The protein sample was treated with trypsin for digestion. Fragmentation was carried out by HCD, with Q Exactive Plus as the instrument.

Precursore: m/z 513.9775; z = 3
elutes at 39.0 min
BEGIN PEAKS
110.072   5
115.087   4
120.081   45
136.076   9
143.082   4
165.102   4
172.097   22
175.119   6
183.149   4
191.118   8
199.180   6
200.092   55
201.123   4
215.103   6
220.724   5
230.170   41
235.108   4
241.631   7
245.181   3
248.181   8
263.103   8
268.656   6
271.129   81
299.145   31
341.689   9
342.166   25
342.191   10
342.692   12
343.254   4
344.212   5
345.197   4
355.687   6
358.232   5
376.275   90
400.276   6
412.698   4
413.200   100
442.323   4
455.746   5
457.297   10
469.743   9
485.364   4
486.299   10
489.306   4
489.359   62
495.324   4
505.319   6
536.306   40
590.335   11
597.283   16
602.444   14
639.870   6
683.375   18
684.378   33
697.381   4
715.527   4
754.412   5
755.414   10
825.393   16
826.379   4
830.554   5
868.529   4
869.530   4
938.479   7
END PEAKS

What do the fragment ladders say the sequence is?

The precursor's neutral mass is 1538.911 Da, given m/z 513.9775 and charge 3+.

For the y series, read from the C-terminus and start from water plus a proton (19.018):
y1 376.275: +357.257 = K(+229.16)
y2 489.359: +113.084 = L/I
y3 602.444: +113.085 = L/I
y4 715.527: +113.083 = L/I
y5 830.554: +115.027 = tentatively D
Step from the final y ion to the whole peptide (MH+): 709.36 = a gap of unknown composition

Start at 1.007 (a proton) and follow the b series from the N-terminus:
b1 345.197: +344.190 = D with the terminal +229.16
b3 597.283: +252.086 = possibly D + H (order not shown)
b5 825.393: +228.110 = possibly D + L/I, or E + V, or M + P (order not shown)
b6 938.479: +113.086 = L/I
Final b -> MH+ less water: 583.43 = a gap of unknown composition

The complement of y 830.554 lies 113.09 from b 597.283: L/I

So far the sequence reads (tmt)-D(252.086 Da)L(115.027 Da)LLLK(tmt), with masses in place of the unread parts. Any L could be I.

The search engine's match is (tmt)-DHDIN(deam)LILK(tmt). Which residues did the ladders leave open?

- HD: calculated 252.086, observed 252.086
- N(deam): calculated 115.027, observed 115.027
The whole peptide comes to 1538.907 Da, against 1538.911 measured.

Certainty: high, 99%
Peak identities:
m/z 413.20: b5++
m/z 376.28: y1
m/z 489.36: y2
m/z 230.17: intact tag
m/z 299.15: b3++
m/z 825.39: b5
m/z 597.28: b3
m/z 602.44: y3
m/z 469.74: b6++
m/z 241.63: b2++
m/z 938.48: b6
m/z 355.69: b4++
m/z 110.07: H immonium
m/z 830.55: y5
m/z 715.53: y4
m/z 345.20: b1
m/z 245.18: y2++